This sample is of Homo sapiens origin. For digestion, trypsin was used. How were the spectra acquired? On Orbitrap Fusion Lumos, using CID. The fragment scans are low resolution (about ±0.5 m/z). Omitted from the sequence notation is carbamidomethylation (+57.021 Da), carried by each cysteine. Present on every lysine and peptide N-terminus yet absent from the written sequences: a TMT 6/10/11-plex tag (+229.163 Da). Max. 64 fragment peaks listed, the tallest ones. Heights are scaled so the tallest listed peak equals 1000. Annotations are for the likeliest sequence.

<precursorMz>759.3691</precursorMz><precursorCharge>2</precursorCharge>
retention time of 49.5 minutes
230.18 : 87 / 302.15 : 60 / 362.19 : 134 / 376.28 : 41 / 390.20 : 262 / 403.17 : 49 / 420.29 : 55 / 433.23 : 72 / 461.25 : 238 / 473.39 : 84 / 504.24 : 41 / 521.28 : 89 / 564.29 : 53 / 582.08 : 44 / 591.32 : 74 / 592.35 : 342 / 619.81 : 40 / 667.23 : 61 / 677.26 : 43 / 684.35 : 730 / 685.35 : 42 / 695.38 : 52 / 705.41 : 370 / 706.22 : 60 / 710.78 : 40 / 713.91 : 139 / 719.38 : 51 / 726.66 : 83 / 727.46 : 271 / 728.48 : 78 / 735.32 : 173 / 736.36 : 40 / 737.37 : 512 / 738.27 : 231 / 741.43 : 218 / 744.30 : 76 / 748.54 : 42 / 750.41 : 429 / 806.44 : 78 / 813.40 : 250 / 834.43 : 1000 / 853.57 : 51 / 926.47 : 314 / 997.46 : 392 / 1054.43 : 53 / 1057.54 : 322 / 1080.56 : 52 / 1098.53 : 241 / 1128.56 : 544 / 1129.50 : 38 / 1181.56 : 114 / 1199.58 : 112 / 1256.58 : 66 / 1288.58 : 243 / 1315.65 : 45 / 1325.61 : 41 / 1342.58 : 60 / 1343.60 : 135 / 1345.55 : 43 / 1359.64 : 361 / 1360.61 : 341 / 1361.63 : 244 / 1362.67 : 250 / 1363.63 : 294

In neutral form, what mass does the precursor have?
Subtract 1.00728 from the m/z and multiply the result by 2: 1516.724 Da.

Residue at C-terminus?
It is arginine (R).

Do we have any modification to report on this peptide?
Nope.

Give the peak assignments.
y4 420.29, y5 521.28, y6 684.35, y7 813.40, y8 926.47, y9 1057.54, y10 1128.56, b1 390.20, b2 461.25, b3 592.35, b4 705.41, b5 834.43, b6 997.46, b7 1098.53, b8 1199.58, b9 1256.58, b10 1343.60, y3-NH3 302.15, y4-NH3 403.17, y5-NH3 504.24, y6-NH3 667.23, b7-H2O 1080.56, b8-H2O 1181.56, b10-H2O 1325.61, a1 362.19, a2 433.23, a3 564.29, a5 806.44, a10 1315.65, precursor-H2O^2 750.41, y6 iso1 685.35, b4 iso1 706.22, y10 iso1 1129.50

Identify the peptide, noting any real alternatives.
CAMLEYTTGSR (prob. 0.99)

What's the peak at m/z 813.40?
The annotation at m/z 813.40 is y7, which stands for the last 7 residues (EYTTGSR), charge 1+.

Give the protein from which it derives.
General transcription factor 3C polypeptide 1 (GTF3C1, Q12789), residues 1091 to 1101.